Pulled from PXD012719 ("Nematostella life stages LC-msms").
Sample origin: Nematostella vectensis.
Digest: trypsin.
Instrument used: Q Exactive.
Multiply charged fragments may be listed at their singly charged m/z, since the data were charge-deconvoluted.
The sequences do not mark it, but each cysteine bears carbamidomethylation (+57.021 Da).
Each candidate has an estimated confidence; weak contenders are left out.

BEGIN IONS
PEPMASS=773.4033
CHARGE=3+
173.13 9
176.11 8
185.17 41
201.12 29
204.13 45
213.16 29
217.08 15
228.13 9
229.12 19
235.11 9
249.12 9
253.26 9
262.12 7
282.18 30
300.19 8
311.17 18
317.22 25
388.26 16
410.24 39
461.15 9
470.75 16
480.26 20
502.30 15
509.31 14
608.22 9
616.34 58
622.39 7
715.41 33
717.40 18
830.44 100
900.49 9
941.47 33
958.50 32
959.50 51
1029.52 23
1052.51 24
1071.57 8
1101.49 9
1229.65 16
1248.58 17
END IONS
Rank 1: VLSIGAVFSEEDLQDVNNALGK (almost certain, 99%)
Molecular formula: C101H164N26O36
Monoisotopic mass: 2317.1802 Da
Precursor mass error: +3.4 ppm
Explained intensity: 67%
Source protein: Glycosyl hydrolase family 13 catalytic domain-containing protein (NEMVEDRAFT_v1g122234, A7SL23)
Taxon: Nematostella vectensis
Ion assignments: 204.13 = y2 +GK; 317.22 = y3 +L; 388.26 = y4 +A; 502.30 = y5 +N; 616.34 = y6 +N; 715.41 = y7 +V; 830.44 = y8 +D; 958.50 = y9 +Q; 1071.57 = y10 +L; 213.16 = b2 +VL; 300.19 = b3 +S; 941.47 = y9-NH3; 470.75 = y9-H2O++; 282.18 = b3-H2O; 622.39 = b7-H2O; 185.17 = a2; 173.13 = int(LS-CO); 201.12 = int(LS); 217.08 = int(SE); 228.13 = int(GAV); 229.12 = int(DL); 235.11 = int(FS); 461.15 = int(SEED)